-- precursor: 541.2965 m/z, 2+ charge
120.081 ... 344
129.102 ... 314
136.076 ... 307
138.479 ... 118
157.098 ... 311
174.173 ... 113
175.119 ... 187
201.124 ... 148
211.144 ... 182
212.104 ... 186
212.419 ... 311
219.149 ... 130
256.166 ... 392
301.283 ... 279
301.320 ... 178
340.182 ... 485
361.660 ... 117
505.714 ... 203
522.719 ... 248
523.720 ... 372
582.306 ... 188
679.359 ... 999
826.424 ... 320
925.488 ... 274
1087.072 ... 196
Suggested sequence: GVVFPYFPR
Match probability: 0.99
Calculated monoisotopic mass: 1080.5757 Da
Share of listed intensity explained: 60%
Backbone bonds with an ion: 5 of 8
From protein: Hyaluronan and proteoglycan link protein 1 (HAPLN1, P10915)
Protein positions: 158-166
Organism: Homo sapiens
Observed mass: 1080.578 Da
Termini: one end was not made by the enzyme
Stretches of unproven order: G1-V2, Y6-P8
Ion assignments:
175.12  y1
582.31  y4
679.36  y5
340.18  y5++
826.42  y6
925.49  y7
157.10  b2
256.17  b3
129.10  a2
120.08  F immonium
136.08  Y immonium

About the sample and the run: Sampled organism(s): Homo sapiens. Conditions of this sample: material: articular cartilage; clinical group: normal (Collins grade 0-1); treatment: no treatment; time: 21 days culture; medium: low-glucose phenol red-free DMEM. Digestion: trypsin. Instrument: Q Exactive HF-X, HCD.